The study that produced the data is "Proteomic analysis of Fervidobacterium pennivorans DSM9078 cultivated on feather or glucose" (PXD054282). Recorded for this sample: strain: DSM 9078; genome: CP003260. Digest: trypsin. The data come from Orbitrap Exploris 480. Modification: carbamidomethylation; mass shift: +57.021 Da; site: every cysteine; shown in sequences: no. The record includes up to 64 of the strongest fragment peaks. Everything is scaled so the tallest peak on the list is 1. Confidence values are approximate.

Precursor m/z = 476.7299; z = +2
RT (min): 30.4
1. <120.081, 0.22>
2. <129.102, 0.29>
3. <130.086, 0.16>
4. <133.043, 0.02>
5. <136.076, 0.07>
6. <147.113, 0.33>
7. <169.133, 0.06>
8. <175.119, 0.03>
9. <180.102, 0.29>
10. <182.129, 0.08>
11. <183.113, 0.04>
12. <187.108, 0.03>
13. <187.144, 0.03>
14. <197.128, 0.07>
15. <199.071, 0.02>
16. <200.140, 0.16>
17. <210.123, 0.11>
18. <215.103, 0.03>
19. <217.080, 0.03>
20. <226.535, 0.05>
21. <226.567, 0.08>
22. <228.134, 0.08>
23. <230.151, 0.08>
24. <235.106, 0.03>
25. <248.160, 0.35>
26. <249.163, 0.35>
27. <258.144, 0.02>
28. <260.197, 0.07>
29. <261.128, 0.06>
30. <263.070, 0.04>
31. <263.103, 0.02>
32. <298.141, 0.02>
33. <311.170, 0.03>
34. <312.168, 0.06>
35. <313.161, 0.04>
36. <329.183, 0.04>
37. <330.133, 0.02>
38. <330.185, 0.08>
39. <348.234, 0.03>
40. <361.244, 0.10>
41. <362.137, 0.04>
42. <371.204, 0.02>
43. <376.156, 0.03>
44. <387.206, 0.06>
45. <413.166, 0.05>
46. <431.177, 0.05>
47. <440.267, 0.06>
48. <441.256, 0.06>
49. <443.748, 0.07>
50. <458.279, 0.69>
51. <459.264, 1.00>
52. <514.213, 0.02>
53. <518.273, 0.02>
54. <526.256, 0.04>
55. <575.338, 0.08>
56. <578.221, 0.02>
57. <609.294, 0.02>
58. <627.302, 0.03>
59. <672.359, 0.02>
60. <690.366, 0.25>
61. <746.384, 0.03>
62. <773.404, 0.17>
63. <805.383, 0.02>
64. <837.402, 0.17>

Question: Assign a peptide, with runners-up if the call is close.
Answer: FDTAFHSK
Probability: 0.95

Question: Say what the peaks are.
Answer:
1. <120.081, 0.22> immonium F
2. <129.102, 0.29> y1-H2O
3. <130.086, 0.16> y1-NH3
4. <133.043, 0.02> unassigned
5. <136.076, 0.07> unassigned
6. <147.113, 0.33> y1
7. <169.133, 0.06> unassigned
8. <175.119, 0.03> unassigned
9. <180.102, 0.29> unassigned
10. <182.129, 0.08> unassigned
11. <183.113, 0.04> unassigned
12. <187.108, 0.03> unassigned
13. <187.144, 0.03> unassigned
14. <197.128, 0.07> unassigned
15. <199.071, 0.02> unassigned
16. <200.140, 0.16> unassigned
17. <210.123, 0.11> unassigned
18. <215.103, 0.03> unassigned
19. <217.080, 0.03> unassigned
20. <226.535, 0.05> unassigned
21. <226.567, 0.08> unassigned
22. <228.134, 0.08> unassigned
23. <230.151, 0.08> unassigned
24. <235.106, 0.03> a2
25. <248.160, 0.35> unassigned
26. <249.163, 0.35> unassigned
27. <258.144, 0.02> unassigned
28. <260.197, 0.07> unassigned
29. <261.128, 0.06> unassigned
30. <263.070, 0.04> unassigned
31. <263.103, 0.02> b2
32. <298.141, 0.02> unassigned
33. <311.170, 0.03> unassigned
34. <312.168, 0.06> unassigned
35. <313.161, 0.04> unassigned
36. <329.183, 0.04> unassigned
37. <330.133, 0.02> unassigned
38. <330.185, 0.08> unassigned
39. <348.234, 0.03> unassigned
40. <361.244, 0.10> unassigned
41. <362.137, 0.04> unassigned
42. <371.204, 0.02> y3
43. <376.156, 0.03> unassigned
44. <387.206, 0.06> unassigned
45. <413.166, 0.05> unassigned
46. <431.177, 0.05> unassigned
47. <440.267, 0.06> unassigned
48. <441.256, 0.06> unassigned
49. <443.748, 0.07> unassigned
50. <458.279, 0.69> unassigned
51. <459.264, 1.00> unassigned
52. <514.213, 0.02> unassigned
53. <518.273, 0.02> y4
54. <526.256, 0.04> unassigned
55. <575.338, 0.08> unassigned
56. <578.221, 0.02> unassigned
57. <609.294, 0.02> unassigned
58. <627.302, 0.03> unassigned
59. <672.359, 0.02> unassigned
60. <690.366, 0.25> y6
61. <746.384, 0.03> unassigned
62. <773.404, 0.17> unassigned
63. <805.383, 0.02> y7
64. <837.402, 0.17> unassigned

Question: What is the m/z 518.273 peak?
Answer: What appears at m/z 518.273 is y4, namely the last 4 residues (FHSK), charge 1+.